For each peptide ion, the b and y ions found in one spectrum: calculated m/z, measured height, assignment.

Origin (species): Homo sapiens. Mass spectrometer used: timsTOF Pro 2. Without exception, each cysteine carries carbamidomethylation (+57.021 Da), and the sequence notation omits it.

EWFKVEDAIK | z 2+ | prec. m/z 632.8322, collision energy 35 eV
316.129;68 [b2]
331.234;64 [y3]
446.261;16 [y4]
463.198;17 [b3]
575.304;42 [y5]
674.372;100 [y6]
690.361;30 [b5]
802.467;61 [y7]
819.404;35 [b6]
934.430;38 [b7]
949.535;16 [y8]
1118.552;61 [b9]
1135.615;16 [y9]

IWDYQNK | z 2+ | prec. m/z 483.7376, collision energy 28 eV
261.156;47 [y2]
300.171;16 [b2]
389.214;31 [y3]
415.198;13 [b3]
552.278;71 [y4]
667.305;100 [y5]
853.384;60 [y6]

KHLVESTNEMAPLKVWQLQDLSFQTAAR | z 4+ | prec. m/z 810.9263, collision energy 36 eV
317.193;22 [y3]
379.245;21 [b3]
478.314;58 [b4]
519.764;26 [b9++]
546.299;100 [y5]
607.356;9 [b5]
620.803;89 [b11++]
625.330;22 [y11++]
669.330;10 [b12++]
693.368;46 [y6]
780.400;52 [y7]
782.399;38 [y13++]
795.436;48 [b7]
893.484;29 [y8]
932.493;10 [b16++]
952.523;35 [y16++]
1001.049;59 [y17++]
1008.511;24 [y9]
1036.568;21 [y18++]
1038.521;9 [b9]
1053.064;51 [b18++]
1102.088;20 [y19++]
1240.599;38 [b11]
1337.652;40 [b12]
1377.712;10 [y12]
1533.790;10 [b27++]

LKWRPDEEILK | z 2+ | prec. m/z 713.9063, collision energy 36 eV
260.197;80 [y2]
373.281;100 [y3]
631.366;22 [y5]
796.446;20 [b6]
1054.532;51 [b8]
1167.616;73 [b9]
1185.626;67 [y9]
1280.700;55 [b10]

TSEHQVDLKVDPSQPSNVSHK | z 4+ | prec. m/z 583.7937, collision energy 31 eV
399.175;33 [b7++]
455.188;12 [b4]
470.272;22 [y4]
540.775;59 [y10++]
569.299;29 [b10++]
583.247;10 [b5]
584.315;26 [y5]
626.812;35 [b11++]
671.347;20 [y6]
675.338;44 [b12++]
682.315;19 [b6]
718.854;100 [b13++]
768.400;52 [y7]
768.412;62 [y14++]
797.342;21 [b7]
910.427;47 [b8]

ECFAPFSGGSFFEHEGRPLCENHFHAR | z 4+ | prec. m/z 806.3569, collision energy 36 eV
290.081;75 [b2]
391.196;22 [y6++]
437.149;33 [b3]
508.186;25 [b4]
747.363;7 [y12++]
944.935;47 [y15++]
1018.469;15 [y16++]
1092.003;9 [y17++]
1135.519;7 [y18++]
1164.030;18 [y19++]
1192.541;33 [y20++]
1236.057;100 [y21++]
1309.591;37 [y22++]

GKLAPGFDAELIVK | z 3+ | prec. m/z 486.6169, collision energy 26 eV
246.181;52 [y2]
359.265;26 [y3]
370.245;68 [b4]
467.298;43 [b5]
472.349;73 [y4]
524.319;100 [b6]
544.803;47 [y10++]
601.392;24 [y5]
671.388;70 [b7]
672.429;73 [y6]
787.456;69 [y7]
857.452;37 [b9]
934.524;32 [y8]
991.546;11 [y9]

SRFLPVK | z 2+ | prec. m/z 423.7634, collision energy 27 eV
244.140;9 [b2]
343.234;15 [y3]
391.209;14 [b3]
504.293;100 [b4]
601.346;20 [b5]
700.414;6 [b6]

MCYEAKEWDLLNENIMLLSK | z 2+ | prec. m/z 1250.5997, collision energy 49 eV
292.078;76 [b2]
455.142;69 [b3]
460.313;100 [y4]
584.184;27 [b4]
655.221;88 [b5]
1213.465;11 [b9]
1287.734;11 [y11]
1402.761;16 [y12]

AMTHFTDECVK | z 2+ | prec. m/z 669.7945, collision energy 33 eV
406.212;48 [y3]
441.191;54 [b4]
535.254;100 [y4]
588.260;94 [b5]
650.281;73 [y5]
689.308;16 [b6]
751.329;73 [y6]
804.334;70 [b7]
898.398;70 [y7]
933.377;75 [b8]
1035.456;73 [y8]
1093.408;16 [b9]
1136.504;40 [y9]

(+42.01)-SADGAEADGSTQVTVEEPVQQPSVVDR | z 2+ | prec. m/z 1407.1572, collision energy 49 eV
373.135;15 [b4]
389.214;19 [y3]
444.173;36 [b5]
573.215;19 [b6]
575.315;19 [y5]
644.252;15 [b7]
672.367;100 [y6]
759.279;15 [b8]
800.426;37 [y7]
903.333;15 [b10]
1004.380;35 [b11]
1124.606;25 [y10]
1132.439;27 [b12]
1231.507;27 [b13]
1253.648;7 [y11]
1332.555;29 [b14]
1382.691;17 [y12]
1431.623;19 [b15]
1481.759;10 [y13]
1560.666;26 [b16]
1582.807;9 [y14]
1681.875;7 [y15]

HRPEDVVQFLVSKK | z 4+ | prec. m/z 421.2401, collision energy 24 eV
318.148;55 [b5++]
362.240;14 [y3]
417.217;39 [b7++]
461.308;55 [y4]
481.246;32 [b8++]
520.263;59 [b4]
635.290;15 [b5]
721.461;47 [y6]
734.358;45 [b6]
833.426;28 [b7]
961.485;100 [b8]
1108.553;27 [b9]

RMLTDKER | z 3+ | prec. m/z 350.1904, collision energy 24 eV
288.149;53 [b2]
304.162;52 [y2]
373.205;32 [b6++]
401.233;77 [b3]
432.257;100 [y3]
502.281;7 [b4]
547.283;31 [y4]
617.308;21 [b5]
648.331;21 [y5]
761.415;18 [y6]

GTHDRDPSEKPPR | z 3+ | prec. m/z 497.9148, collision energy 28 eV
369.224;66 [y3]
433.691;18 [b8++]
497.319;44 [y4]
598.805;56 [y10++]
626.362;72 [y5]
667.334;100 [y11++]
682.290;51 [b6]
713.394;14 [y6]
810.447;72 [y7]
866.375;44 [b8]